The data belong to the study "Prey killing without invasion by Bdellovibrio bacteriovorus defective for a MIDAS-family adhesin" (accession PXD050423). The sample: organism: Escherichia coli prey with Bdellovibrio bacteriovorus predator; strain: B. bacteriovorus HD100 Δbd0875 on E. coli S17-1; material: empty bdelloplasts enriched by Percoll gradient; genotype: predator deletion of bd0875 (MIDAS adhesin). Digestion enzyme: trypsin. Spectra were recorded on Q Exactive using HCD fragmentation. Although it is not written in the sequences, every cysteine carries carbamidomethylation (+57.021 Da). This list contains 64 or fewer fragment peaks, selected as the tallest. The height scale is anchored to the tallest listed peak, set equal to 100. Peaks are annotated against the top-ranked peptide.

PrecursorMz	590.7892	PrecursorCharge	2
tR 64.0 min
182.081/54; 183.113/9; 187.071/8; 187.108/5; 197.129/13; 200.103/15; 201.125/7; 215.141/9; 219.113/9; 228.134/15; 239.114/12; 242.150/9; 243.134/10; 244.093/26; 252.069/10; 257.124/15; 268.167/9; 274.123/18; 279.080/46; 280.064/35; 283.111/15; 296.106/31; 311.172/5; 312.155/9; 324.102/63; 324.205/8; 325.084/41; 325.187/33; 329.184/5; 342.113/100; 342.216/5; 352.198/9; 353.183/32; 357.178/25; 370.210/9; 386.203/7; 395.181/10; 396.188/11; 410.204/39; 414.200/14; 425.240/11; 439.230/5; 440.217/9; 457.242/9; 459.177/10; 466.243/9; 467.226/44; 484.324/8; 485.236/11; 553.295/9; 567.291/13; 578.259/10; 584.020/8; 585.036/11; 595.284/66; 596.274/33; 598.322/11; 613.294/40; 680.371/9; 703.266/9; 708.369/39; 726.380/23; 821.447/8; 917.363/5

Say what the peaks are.
y1 +Y at 182.081 | y2 +C at 342.113 | b2 +QA at 200.103 | b3 +G at 257.124 | b4 +L at 370.210 | b7 +GGE at 613.294 | b8 +I at 726.380 | y2-H2O at 324.102 | b3-H2O at 239.114 | b4-H2O at 352.198 | b4-NH3 at 353.183 | b5-NH3 at 410.204 | b6-H2O at 466.243 | b6-NH3 at 467.226 | b7-H2O at 595.284 | b7-NH3 at 596.274 | b8-H2O at 708.369 | b9-H2O at 821.447 | a4 at 342.216 | int GE at 187.071 | int EI-CO at 215.141 | int GLG at 228.134 | int AGL at 242.150 | int EI at 243.134 | int GGE at 244.093 | int IC at 274.123 | int LGGE at 357.178

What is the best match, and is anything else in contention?
  QAGLGGEIICY (prob. 99%)

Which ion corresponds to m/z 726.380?
The signal at m/z 726.380 corresponds to b8, namely the first 8 residues (QAGLGGEI), charge 1+.

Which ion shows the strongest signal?
m/z: 342.113 | Ion: y2 | Description: the last 2 residues (CY), charge 1+